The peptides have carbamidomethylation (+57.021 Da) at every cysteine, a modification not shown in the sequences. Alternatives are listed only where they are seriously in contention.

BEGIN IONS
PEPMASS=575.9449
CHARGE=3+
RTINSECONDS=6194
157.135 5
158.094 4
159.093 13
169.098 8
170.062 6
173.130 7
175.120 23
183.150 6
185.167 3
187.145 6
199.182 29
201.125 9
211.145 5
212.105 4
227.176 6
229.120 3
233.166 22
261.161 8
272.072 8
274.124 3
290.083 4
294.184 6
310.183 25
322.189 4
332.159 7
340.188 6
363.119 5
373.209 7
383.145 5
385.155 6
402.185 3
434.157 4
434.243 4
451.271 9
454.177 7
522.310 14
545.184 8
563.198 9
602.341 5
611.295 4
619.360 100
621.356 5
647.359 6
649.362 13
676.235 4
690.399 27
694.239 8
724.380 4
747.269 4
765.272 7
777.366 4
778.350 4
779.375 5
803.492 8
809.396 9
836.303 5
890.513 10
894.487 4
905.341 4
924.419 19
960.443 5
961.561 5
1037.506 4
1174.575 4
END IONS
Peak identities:
- 158.094: y1-NH3
- 169.098: AP internal
- 173.130: SL-CO internal
- 175.120: y1
- 201.125: SL internal
- 272.072: b2-H2O
- 274.124: CL internal
- 290.083: b2
- 310.183: y5^2
- 363.119: CMA internal
- 385.155: b3-H2O
- 434.157: CLC internal
- 434.243: y3-NH3
- 451.271: y3
- 522.310: y4
- 545.184: b4-H2O
- 563.198: b4
- 602.341: y5-NH3
- 619.360: y5
- 676.235: b5-H2O
- 690.399: y6
- 694.239: b5
- 747.269: b6-H2O
- 765.272: b6
- 803.492: y7
- 836.303: b7
- 890.513: y8
- 905.341: b8-H2O
- 961.561: y9
Peptide call: ECLCMAASLAPAYLR [99%]
Monoisotopic mass: 1724.8048 Da
Precursor mass error: +4.7 ppm
Share of listed intensity explained: 58%
Protein: Heparanase (A0A8R1WL61)
Residues: 61-75
Taxon: Bombyx mori

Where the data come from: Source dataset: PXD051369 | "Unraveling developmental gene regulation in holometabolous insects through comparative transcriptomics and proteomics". This one is from Bombyx mori. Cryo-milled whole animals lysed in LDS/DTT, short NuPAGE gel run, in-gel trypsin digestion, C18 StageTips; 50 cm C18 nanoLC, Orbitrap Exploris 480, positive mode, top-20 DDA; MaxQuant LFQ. Recorded for this sample: material: whole animal; time: egg, freshly laid (white); stage: egg. Cleaved with trypsin. Instrument = Orbitrap Exploris 480; fragmentation = HCD.